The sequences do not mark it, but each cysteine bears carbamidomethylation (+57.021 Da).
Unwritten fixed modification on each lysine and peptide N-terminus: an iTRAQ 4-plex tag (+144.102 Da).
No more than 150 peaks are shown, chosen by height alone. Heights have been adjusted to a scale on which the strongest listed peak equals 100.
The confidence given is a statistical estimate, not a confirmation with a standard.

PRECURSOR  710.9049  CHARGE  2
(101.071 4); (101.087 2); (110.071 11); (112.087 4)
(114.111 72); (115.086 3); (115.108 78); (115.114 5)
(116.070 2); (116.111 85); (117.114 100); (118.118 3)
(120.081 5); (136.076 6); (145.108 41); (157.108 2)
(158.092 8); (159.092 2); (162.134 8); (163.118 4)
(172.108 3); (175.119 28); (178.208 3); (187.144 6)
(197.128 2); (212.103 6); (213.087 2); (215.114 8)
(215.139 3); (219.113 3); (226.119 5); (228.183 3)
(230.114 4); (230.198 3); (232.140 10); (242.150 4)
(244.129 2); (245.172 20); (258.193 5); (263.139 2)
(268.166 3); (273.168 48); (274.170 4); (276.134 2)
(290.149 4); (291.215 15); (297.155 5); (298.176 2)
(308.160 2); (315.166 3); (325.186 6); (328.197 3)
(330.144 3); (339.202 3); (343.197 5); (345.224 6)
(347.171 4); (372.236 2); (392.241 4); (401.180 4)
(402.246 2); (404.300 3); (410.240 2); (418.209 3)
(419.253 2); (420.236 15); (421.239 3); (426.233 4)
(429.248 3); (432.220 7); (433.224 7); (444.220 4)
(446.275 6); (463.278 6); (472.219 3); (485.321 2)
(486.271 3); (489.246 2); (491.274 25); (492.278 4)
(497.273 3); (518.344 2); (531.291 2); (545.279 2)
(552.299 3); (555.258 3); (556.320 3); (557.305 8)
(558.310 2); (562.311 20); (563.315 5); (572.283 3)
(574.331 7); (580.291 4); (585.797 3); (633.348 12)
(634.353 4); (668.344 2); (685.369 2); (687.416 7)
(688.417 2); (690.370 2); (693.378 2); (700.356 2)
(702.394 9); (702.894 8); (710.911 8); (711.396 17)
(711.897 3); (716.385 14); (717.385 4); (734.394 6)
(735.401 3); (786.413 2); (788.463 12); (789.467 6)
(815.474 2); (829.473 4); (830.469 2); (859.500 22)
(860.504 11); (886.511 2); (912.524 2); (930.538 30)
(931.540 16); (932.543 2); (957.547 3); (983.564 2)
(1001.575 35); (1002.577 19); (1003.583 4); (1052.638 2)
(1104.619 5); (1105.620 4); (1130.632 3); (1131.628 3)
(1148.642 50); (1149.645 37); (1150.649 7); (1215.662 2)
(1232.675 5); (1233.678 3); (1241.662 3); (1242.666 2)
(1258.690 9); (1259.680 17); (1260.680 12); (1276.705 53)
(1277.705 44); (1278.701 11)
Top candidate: QFAAATIQTIGR (confident)
Explained intensity: 73%
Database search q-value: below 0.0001
Source protein: AP-3 complex subunit beta-1 (Ap3b1, Q9Z1T1)
Protein positions: 420-431
Protein's organism: Mus musculus
Residues whose order the peaks leave open: none
Matched peaks:
101.071  imm. Q
112.087  imm. R-17
114.111  tag reporter
115.108  tag reporter
115.114  tag reporter
116.111  tag reporter
117.114  tag reporter
118.118  tag reporter M+1
120.081  imm. F
145.108  cleaved tag
157.108  y1-18
158.092  y1-17
175.119  y1
187.144  internal TI-28
197.128  internal TI-18
212.103  internal QT-18
215.114  y2-17
215.139  internal TI
219.113  internal FA
226.119  internal AAT-18
230.114  internal QT
232.140  y2
242.150  internal IQ
244.129  internal AAT
245.172  a1
273.168  b1
274.170  b1 M+1
290.149  internal FAA
315.166  internal AAAT
325.186  internal TIQ-18
328.197  y3-17
343.197  internal TIQ
345.224  y3
392.241  a2
420.236  b2
421.239  b2 M+1
429.248  y4-17
446.275  y4
463.278  a3
491.274  b3
492.278  b3 M+1
545.279  b4-17
556.320  y5-18
557.305  y5-17
558.310  y5-17 M+1
562.311  b4
563.315  b4 M+1
574.331  y5
633.348  b5
634.353  b5 M+1
687.416  y6
688.417  y6 M+1
702.394  parent-17^2
702.894  parent-17^2 M+1
716.385  b6-18
717.385  b6-18 M+1
734.394  b6
735.401  b6 M+1
788.463  y7
789.467  y7 M+1
829.473  b7-18
830.469  b7-18 M+1
859.500  y8
860.504  y8 M+1
912.524  y9-18
930.538  y9
931.540  y9 M+1
932.543  y9 M+2
983.564  y10-18
1001.575  y10
1002.577  y10 M+1
1003.583  y10 M+2
1130.632  y11-18
1131.628  y11-18 M+1
1148.642  y11
1149.645  y11 M+1
1150.649  y11 M+2

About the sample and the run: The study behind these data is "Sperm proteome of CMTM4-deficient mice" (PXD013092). The sample was obtained from Mus musculus. Recorded for this sample: material: sperm; itraq mix: Cmtm4 knockout and wild type. Protein cleavage by trypsin. The instrument in this experiment was Q Exactive.